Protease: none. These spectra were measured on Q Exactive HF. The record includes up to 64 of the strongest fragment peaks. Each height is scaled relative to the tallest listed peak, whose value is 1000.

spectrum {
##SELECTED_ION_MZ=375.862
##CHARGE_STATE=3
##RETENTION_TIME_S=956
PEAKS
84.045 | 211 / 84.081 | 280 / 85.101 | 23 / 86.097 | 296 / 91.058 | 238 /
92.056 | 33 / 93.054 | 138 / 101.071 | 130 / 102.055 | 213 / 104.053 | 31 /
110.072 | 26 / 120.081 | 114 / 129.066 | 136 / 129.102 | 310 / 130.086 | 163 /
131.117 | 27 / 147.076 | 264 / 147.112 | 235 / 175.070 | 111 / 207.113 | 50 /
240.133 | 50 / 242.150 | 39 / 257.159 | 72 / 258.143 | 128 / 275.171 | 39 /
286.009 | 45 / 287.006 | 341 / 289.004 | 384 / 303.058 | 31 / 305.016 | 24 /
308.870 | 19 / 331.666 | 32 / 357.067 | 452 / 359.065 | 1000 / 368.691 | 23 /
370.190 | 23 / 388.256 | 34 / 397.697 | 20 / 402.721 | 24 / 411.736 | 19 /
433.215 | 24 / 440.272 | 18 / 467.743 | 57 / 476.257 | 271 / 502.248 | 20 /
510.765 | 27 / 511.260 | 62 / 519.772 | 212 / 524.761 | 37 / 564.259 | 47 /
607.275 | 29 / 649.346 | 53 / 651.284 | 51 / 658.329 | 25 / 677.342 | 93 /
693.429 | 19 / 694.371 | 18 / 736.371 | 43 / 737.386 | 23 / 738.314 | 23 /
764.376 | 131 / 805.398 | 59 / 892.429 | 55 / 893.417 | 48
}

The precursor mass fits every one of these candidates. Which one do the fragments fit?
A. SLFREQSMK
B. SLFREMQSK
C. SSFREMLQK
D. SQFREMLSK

Candidate C. Matched b and y ions per candidate: 2 for A, 4 for B, 9 for C and 3 for D.

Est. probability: 0.99
Peak identities: y1+ (147.112) | y2+ (275.171) | y3+ (388.256) | y6++ (402.721) | y7++ (476.257) | y8++ (519.772) | b2+ (175.070) | b5+ (607.275) | b6+ (738.314) | y1-H2O+ (129.102) | y1-NH3+ (130.086) | y2-H2O+ (257.159) | y2-NH3+ (258.143) | y7-NH3++ (467.743) | y8-H2O++ (510.765) | y8-NH3++ (511.260) | a2+ (147.076) | parent-NH3+++ (370.190) | internal FRE (433.215) | internal FREM (564.259) | imm. E-H2O (84.045) | imm. K-NH3 (84.081) | imm. L/I (86.097) | imm. Q (101.071) | imm. E (102.055) | imm. M (104.053) | imm. F (120.081)